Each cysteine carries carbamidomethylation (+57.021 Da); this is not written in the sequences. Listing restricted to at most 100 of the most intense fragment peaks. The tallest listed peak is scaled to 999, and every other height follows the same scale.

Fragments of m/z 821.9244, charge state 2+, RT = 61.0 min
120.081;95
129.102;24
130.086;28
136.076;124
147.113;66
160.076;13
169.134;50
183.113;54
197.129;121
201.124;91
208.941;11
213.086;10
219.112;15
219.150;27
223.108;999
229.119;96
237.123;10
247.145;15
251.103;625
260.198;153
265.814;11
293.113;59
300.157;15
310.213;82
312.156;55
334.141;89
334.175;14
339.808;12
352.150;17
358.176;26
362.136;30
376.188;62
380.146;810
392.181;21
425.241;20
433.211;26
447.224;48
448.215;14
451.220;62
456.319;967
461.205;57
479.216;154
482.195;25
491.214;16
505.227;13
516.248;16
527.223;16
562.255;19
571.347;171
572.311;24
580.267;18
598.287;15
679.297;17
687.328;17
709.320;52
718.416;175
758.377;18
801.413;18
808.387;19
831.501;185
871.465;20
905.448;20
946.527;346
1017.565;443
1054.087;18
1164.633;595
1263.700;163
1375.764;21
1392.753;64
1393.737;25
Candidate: SYEVFADLFDPVIK - 0.99
Explained intensity: 93%
Bonds covered: 11 of 13
Protein match: Creatine kinase S-type, mitochondrial (CKMT2, P17540)
Taxon: Homo sapiens
Order not fixed by the main ion series: S1-Y2, P11-V12
Ion assignments: 147.113 is y1, 260.198 is y2, 456.319 is y4, 571.347 is y5, 718.416 is y6, 831.501 is y7, 946.527 is y8, 1017.565 is y9, 1164.633 is y10, 1263.700 is y11, 1392.753 is y12, 251.103 is b2, 380.146 is b3, 479.216 is b4, 129.102 is y1-H2O, 130.086 is y1-NH3, 362.136 is b3-H2O, 461.205 is b4-H2O, 223.108 is a2, 352.150 is a3, 451.220 is a4, 169.134 is internal PV-CO, 197.129 is internal PV, 201.124 is internal EV-CO, 213.086 is internal DP, 219.112 is internal FA, 219.150 is internal VF-CO, 229.119 is internal EV, 247.145 is internal VF, 293.113 is internal YE, 300.157 is internal ADL, 310.213 is internal PVI, 312.156 is internal DPV, 334.141 is internal FAD, 358.176 is internal EVF-H2O, 376.188 is internal EVF, 392.181 is internal YEV, 425.241 is internal DPVI, 433.211 is internal VFAD, 447.224 is internal EVFA, 491.214 is internal DLFD, 120.081 is Imm-F, 136.076 is Imm-Y

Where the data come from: The sample was obtained from Homo sapiens. Fragmentation method: HCD.